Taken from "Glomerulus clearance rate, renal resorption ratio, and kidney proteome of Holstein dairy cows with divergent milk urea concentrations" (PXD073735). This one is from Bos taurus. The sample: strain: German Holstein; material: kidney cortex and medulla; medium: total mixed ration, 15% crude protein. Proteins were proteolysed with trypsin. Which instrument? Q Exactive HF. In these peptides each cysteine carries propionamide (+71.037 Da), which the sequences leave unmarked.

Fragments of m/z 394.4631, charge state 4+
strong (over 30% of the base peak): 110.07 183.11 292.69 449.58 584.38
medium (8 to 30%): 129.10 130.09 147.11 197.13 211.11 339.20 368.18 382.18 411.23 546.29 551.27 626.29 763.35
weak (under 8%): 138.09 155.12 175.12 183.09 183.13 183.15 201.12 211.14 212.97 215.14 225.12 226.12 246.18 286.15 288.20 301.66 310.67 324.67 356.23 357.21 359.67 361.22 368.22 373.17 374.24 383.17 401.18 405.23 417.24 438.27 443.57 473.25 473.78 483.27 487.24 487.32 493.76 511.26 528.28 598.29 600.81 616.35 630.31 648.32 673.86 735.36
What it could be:
* EVDERPQHPLQVK - 99%
PTMs: none
Formula: C68H111N21O22
Bond coverage: 10 of 12
Protein: Phosphatidylethanolamine-binding protein 1 (PEBP1, P13696)
Organism: Bos taurus
Labelled peaks: 110.07 immonium H, 129.10 y1-H2O, 130.09 y1-NH3, 147.11 y1, 201.12 a2, 211.11 b2-H2O, 246.18 y2, 292.69 y5++, 339.20 int PLQ, 356.23 y3-H2O, 357.21 y3-NH3, 361.22 y6++, 368.22 y9+++, 374.24 y3, 401.18 int DER, 411.23 y10+++, 438.27 int PLQV, 449.58 y11+++, 473.78 y8++, 487.32 y4, 511.26 int ERPQ, 584.38 y5, 616.35 y10++, 673.86 y11++